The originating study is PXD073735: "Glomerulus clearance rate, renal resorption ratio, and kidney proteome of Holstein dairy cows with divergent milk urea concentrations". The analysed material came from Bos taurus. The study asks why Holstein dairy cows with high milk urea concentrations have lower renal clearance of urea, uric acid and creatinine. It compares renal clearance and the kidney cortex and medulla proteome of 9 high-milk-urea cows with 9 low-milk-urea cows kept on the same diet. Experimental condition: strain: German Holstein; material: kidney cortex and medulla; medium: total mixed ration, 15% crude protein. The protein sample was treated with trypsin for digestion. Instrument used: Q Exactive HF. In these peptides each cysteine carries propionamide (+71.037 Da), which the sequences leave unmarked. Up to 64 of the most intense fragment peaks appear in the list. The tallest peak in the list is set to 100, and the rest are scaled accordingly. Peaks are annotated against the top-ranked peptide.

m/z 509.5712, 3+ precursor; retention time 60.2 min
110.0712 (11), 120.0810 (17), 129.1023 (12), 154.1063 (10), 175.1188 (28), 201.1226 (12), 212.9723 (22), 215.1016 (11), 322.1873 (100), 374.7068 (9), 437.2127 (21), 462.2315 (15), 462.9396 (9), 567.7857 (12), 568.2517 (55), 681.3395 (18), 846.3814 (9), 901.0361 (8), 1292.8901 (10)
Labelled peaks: y1 +R 175.1188, y2 +F 322.1873, y3 +D 437.2127, y4 +M 568.2517, y5 +I 681.3395, y7 2+ +NQ 462.2315, b2 +VD 215.1016, b7 846.3814, imm(F) 120.0810
Likeliest peptide: VDIM(+15.99)ENQIMDFR, very strong
Precursor mass error: +0.8 ppm
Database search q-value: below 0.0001
Source protein: Glutathione S-transferase (GSTM3, Q2KIV8)
Location: 101-112
Measured neutral mass: 1525.692 Da
Residues the ladder does not order: V1-D2, I3-E5, N6-Q7